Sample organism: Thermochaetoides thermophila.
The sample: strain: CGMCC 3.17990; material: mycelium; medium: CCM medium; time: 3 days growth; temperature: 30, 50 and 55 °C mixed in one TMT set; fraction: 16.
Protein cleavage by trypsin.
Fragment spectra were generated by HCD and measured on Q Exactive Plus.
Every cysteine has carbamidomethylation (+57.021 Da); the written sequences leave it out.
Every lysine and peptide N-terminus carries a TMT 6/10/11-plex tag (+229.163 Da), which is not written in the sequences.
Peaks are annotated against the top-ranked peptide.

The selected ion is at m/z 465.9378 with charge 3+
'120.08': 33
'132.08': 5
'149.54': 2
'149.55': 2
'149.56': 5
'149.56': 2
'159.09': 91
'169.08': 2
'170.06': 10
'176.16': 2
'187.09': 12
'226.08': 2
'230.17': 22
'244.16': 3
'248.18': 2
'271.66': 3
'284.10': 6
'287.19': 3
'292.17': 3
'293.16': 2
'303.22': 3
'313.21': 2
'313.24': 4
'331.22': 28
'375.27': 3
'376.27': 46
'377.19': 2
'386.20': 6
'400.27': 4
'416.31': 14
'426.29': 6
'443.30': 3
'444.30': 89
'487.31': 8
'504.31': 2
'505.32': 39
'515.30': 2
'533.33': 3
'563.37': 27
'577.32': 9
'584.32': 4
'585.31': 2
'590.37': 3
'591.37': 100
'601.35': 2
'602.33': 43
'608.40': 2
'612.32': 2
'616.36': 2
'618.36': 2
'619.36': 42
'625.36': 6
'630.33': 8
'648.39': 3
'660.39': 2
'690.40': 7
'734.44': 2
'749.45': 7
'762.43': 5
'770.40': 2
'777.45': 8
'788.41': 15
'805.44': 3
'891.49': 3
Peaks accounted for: [(376.27, "y1"), (505.32, "y2"), (619.36, "y3"), (805.44, "y4"), (331.22, "b1"), (444.30, "b2"), (591.37, "b3"), (777.45, "b4"), (891.49, "b5"), (487.31, "y2-H2O"), (244.16, "y2-H2O²⁺"), (601.35, "y3-H2O"), (602.33, "y3-NH3"), (788.41, "y4-NH3"), (426.29, "b2-H2O"), (303.22, "a1"), (416.31, "a2"), (563.37, "a3"), (749.45, "a4"), (120.08, "imm. F"), (159.09, "imm. W"), (230.17, "cleaved tag")]
Peptide: TLFWNEK (prob. 0.99)
Modifications: only the fixed ones; Formula: C61[13C]8H104N12[15N]2O16; Calculated mass: 1394.7964 Da; Precursor mass error: -3.4 ppm; Matched intensity: 80%; Bond coverage: 6 of 6; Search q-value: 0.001; Protein's organism: Chaetomium thermophilum; Order taken from the database: none